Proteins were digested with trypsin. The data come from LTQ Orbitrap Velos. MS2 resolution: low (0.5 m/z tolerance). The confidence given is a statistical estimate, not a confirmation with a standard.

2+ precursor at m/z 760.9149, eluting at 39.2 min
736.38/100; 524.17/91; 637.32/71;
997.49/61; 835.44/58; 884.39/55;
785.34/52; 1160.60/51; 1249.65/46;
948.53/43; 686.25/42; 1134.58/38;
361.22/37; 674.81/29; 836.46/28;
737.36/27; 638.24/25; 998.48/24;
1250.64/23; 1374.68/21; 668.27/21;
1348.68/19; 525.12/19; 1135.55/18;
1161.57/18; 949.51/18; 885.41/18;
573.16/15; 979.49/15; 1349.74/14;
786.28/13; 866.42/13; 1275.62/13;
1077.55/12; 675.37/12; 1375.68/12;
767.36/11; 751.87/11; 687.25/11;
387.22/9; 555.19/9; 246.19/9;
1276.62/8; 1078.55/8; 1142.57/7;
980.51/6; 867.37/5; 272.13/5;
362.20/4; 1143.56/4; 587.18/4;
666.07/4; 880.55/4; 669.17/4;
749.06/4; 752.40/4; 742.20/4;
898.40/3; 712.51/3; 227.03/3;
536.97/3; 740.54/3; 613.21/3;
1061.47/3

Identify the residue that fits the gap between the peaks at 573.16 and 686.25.
Gap 113.09: leucine or isoleucine (L/I), residue mass 113.08.

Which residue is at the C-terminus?
Lysine [K].

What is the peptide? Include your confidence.
TAVDGELVVLYDVK
Estimated confidence: near certain
Runners-up: none

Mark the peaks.
246.19 y(2)+
361.22 y(3)+
524.17 y(4)+
637.32 y(5)+
736.38 y(6)+
835.44 y(7)+
948.53 y(8)+
1077.55 y(9)+
1134.58 y(10)+
1249.65 y(11)+
1348.68 y(12)+
674.81 y(12)++
272.13 b(3)+
387.22 b(4)+
573.16 b(6)+
686.25 b(7)+
785.34 b(8)+
884.39 b(9)+
997.49 b(10)+
1160.60 b(11)+
1275.62 b(12)+
1374.68 b(13)+
555.19 b(6)-H2O+
668.27 b(7)-H2O+
767.36 b(8)-H2O+
866.42 b(9)-H2O+
979.49 b(10)-H2O+
1142.57 b(11)-H2O+
751.87 parent-H2O++
362.20 y(3)+ iso1
525.12 y(4)+ iso1
638.24 y(5)+ iso1
669.17 b(7)-H2O+ iso1
687.25 b(7)+ iso1
737.36 y(6)+ iso1
786.28 b(8)+ iso1
836.46 y(7)+ iso1
867.37 b(9)-H2O+ iso1
885.41 b(9)+ iso1
949.51 y(8)+ iso1
998.48 b(10)+ iso1
1078.55 y(9)+ iso1
1135.55 y(10)+ iso1
1161.57 b(11)+ iso1
1250.64 y(11)+ iso1
1276.62 b(12)+ iso1
1349.74 y(12)+ iso1
1375.68 b(13)+ iso1

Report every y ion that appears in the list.
y2, y3, y4, y5, y6, y7, y8, y9, y10, y11 and y12.

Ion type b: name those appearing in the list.
b3, b4, b6, b7, b8, b9, b10, b11, b12 and b13.

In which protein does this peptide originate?
Inter-alpha-trypsin inhibitor heavy chain H2 (ITIH2, P19823), residues 267 to 280.